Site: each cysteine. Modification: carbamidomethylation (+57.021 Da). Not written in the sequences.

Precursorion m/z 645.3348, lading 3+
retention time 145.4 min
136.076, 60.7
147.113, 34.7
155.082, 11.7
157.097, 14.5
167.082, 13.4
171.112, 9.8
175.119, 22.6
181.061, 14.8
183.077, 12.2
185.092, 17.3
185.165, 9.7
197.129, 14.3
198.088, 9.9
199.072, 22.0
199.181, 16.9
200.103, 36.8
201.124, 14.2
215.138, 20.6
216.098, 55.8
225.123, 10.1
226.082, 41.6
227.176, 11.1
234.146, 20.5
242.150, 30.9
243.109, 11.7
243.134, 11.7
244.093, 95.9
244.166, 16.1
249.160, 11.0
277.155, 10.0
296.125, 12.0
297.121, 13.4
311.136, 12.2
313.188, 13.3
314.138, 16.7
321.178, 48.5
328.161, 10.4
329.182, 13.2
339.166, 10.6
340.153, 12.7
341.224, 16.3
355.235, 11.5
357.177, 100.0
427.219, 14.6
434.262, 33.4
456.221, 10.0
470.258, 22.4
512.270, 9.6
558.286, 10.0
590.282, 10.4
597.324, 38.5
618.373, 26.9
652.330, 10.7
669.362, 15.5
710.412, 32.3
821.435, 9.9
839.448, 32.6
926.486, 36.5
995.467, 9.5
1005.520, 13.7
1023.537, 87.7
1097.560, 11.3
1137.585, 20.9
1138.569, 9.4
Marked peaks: 136.076 imm(Y) | 147.113 y1 | 157.097 PS-CO internal | 167.082 PS-H2O internal | 185.092 PS internal | 199.181 LL-CO internal | 200.103 QA internal | 201.124 LS internal | 215.138 EL-CO internal | 216.098 a2 | 225.123 EL-H2O internal | 226.082 b2-H2O | 227.176 LL internal | 234.146 y2 | 242.150 LQ internal | 243.109 QN internal | 243.134 EL internal | 244.093 b2 | 249.160 LY-CO internal | 277.155 LY internal | 313.188 LQA internal | 321.178 y3 | 328.161 QAQ internal | 329.182 a3 | 339.166 b3-H2O | 340.153 b3-NH3 | 355.235 LLQ internal | 357.177 b3 | 427.219 PSEL internal | 434.262 y4 | 470.258 b4 | 512.270 y9++ | 590.282 PSELY internal | 597.324 y5 | 652.330 b6-NH3 | 669.362 b6 | 710.412 y6 | 821.435 y7-H2O | 839.448 y7 | 926.486 y8 | 1005.520 y9-H2O | 1023.537 y9 | 1137.585 y10
Putative peptide: NELLQAQNPSELYLSSK, probability 0.99
Mods: none
Molecular formula: C84H136N22O30
Precursor mass error: +1.7 ppm
Cleavages seen: 14 of 16
Protein's organism: Homo sapiens
Measured neutral mass: 1932.983 Da
Order not shown by the fragments: N1-E2, Q5-A6

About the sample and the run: This one is from Homo sapiens. Experimental condition: material: cell line; strain: COV318. The digesting enzyme was trypsin. Fragmentation type: HCD.